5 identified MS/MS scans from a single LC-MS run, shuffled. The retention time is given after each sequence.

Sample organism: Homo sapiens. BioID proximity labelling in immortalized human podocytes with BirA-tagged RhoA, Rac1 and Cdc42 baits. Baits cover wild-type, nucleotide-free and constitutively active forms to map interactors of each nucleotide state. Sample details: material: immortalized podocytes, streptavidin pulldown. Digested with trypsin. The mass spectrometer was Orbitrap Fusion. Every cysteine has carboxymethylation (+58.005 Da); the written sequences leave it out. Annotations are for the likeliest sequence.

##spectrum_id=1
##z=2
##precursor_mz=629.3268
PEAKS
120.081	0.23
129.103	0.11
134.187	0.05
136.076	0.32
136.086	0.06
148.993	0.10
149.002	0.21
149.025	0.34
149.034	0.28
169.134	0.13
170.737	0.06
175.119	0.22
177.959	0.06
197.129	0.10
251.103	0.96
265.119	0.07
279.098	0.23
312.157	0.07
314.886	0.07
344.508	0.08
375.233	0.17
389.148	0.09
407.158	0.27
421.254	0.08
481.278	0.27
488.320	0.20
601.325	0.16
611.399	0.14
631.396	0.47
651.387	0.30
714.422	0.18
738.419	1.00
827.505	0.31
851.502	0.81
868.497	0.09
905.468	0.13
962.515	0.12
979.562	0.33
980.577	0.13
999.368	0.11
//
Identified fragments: 175.12 (y1 +R), 375.23 (y3 +SL), 488.32 (y4 +L), 651.39 (y5 +Y), 738.42 (y6 +S), 851.50 (y7 +L), 979.56 (y8 +Q), 279.10 (b2 +DY), 407.16 (b3 +Q), 481.28 (y8-H2O++), 389.15 (b3-H2O), 251.10 (a2), 136.08 (imm Y)
Interpretation: DYQLSYLSLR
Probability: 99%
Other candidates: n/a
Elution time: 113.4 minutes

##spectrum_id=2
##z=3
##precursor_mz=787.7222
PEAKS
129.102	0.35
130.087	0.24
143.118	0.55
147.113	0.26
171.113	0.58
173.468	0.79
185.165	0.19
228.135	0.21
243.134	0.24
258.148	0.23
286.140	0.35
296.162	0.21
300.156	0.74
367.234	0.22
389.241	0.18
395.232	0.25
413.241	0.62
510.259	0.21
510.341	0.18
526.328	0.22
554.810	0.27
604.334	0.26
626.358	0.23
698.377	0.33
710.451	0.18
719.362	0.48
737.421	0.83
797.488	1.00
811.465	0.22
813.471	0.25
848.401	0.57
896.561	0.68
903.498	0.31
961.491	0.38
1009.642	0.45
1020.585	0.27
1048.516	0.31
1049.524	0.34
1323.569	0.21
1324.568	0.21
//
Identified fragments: 147.11 (y1 +K), 389.24 (y3 +IE), 604.33 (y5 +SQ), 719.36 (y6 +D), 848.40 (y7 +E), 961.49 (y8 +L), 1048.52 (y9 +S), 1323.57 (y11 +NC), 171.11 (b2 +AV), 300.16 (b3 +E), 413.24 (b4 +L), 526.33 (b5 +L), 698.38 (b7 +GD), 811.47 (b8 +I), 129.10 (y1-H2O), 130.09 (y1-NH3), 258.15 (y2-H2O), 395.23 (b4-H2O), 1020.59 (b10-H2O), 143.12 (a2), 228.14 (VQ internal), 243.13 (EL internal), 286.14 (LGD internal), 1049.52 (y9 iso1), 1324.57 (y11 iso1)
Interpretation: AVELLGDIVQNCSLEDSQIEK
Probability: 99%
Other candidates: n/a
Elution time: 129.3 minutes

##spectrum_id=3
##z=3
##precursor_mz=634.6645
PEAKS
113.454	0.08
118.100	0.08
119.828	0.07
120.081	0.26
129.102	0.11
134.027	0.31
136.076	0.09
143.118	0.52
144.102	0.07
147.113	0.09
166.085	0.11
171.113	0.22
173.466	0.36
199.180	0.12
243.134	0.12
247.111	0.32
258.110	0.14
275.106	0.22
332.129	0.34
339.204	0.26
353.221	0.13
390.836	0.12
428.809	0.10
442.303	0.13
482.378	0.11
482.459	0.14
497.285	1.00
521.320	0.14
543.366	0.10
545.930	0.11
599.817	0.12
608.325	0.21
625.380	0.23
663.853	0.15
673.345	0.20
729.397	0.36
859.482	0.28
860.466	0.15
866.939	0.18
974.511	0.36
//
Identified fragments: 497.29 (y4), 625.38 (y5 +K), 859.48 (y7 +SF), 974.51 (y8 +D), 608.33 (y10++ +QI), 729.40 (y12++ +LE), 171.11 (b2 +GL), 332.13 (b3 +C), 599.82 (y10-NH3++), 663.85 (y11-H2O++), 143.12 (a2), 243.13 (LE internal), 247.11 (LC-CO internal), 258.11 (EQ internal), 275.11 (LC internal), 120.08 (imm F)
Interpretation: GLCLLEQIDSFKPPQR
Probability: 99%
Other candidates: n/a
Elution time: 124.6 minutes

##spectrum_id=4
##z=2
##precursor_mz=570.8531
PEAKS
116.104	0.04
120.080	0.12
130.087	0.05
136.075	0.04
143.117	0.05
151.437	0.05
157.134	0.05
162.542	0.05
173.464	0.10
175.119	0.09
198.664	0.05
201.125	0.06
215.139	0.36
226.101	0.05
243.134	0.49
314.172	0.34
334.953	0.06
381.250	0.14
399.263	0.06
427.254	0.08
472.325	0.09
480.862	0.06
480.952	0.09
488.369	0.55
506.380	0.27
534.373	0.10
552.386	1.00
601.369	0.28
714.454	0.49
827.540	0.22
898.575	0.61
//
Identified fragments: 175.12 (y1 +R), 472.33 (y4 +LAL), 601.37 (y5 +E), 714.45 (y6 +L), 827.54 (y7 +L), 898.58 (y8 +A), 243.13 (b2 +LE), 314.17 (b3 +A), 427.25 (b4 +L), 215.14 (a2), 399.26 (a4)
Interpretation: LEALLELALR
Probability: 99%
Other candidates: n/a
Elution time: 128.1 minutes

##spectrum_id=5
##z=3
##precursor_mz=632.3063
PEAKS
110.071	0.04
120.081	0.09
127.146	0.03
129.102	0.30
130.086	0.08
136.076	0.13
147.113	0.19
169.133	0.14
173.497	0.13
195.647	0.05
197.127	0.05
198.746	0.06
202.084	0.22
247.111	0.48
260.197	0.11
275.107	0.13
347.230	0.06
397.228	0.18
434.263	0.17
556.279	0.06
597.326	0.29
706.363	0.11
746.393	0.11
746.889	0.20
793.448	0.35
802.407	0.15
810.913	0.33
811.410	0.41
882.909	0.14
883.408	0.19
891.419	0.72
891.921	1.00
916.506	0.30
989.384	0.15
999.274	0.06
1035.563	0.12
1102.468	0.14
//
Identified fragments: 147.11 (y1 +K), 260.20 (y2 +L), 347.23 (y3 +S), 434.26 (y4 +S), 597.33 (y5 +Y), 793.45 (y7 +PV), 397.23 (y7++), 746.39 (y13++), 810.91 (y14++ +E), 891.42 (y15++ +C), 275.11 (b2 +IC), 1102.47 (b9), 129.10 (y1-H2O), 130.09 (y1-NH3), 882.91 (y15-NH3++), 247.11 (a2), 136.08 (imm Y), 746.89 (y13++ iso1), 811.41 (y14++ iso1), 883.41 (y15-NH3++ iso1), 891.92 (y15++ iso1)
Interpretation: ICEVRPCGQPVYSSLK
Probability: 99%
Other candidates: n/a
Elution time: 81.1 minutes